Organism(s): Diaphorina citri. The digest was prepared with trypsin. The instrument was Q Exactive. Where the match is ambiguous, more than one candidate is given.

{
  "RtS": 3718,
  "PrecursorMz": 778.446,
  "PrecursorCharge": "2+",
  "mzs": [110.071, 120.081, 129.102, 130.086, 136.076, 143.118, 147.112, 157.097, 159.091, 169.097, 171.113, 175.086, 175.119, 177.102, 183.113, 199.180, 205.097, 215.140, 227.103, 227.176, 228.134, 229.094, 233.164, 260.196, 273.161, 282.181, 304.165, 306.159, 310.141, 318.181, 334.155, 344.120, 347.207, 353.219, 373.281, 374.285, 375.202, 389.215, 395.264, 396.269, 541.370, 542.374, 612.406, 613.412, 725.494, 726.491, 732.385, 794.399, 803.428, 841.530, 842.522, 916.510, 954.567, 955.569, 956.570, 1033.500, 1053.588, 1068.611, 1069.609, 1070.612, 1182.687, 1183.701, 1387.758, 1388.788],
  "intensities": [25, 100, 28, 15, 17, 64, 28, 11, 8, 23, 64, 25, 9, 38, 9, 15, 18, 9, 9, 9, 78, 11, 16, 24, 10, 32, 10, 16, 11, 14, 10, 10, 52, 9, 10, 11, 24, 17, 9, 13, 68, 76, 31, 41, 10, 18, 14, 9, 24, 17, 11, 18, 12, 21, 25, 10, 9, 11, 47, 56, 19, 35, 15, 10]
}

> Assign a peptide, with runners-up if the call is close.
AVGFINNDIAPALLK
Confidence: confident, 99%

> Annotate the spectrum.
y1 (147.11), y2 (260.20), y3 (373.28), y5 (541.37), y6 (612.41), y7 (725.49), y9 (954.57), y10 (1068.61), b2 (171.11), b3 (228.13), b4 (375.20), y1-H2O (129.10), y1-NH3 (130.09), a2 (143.12), a4 (347.21), internal-IAP (282.18), internal-VGF (304.17), internal-GFI (318.18), internal-NND (344.12), internal-IAPA (353.22), internal-PALL (395.26), imm F (120.08)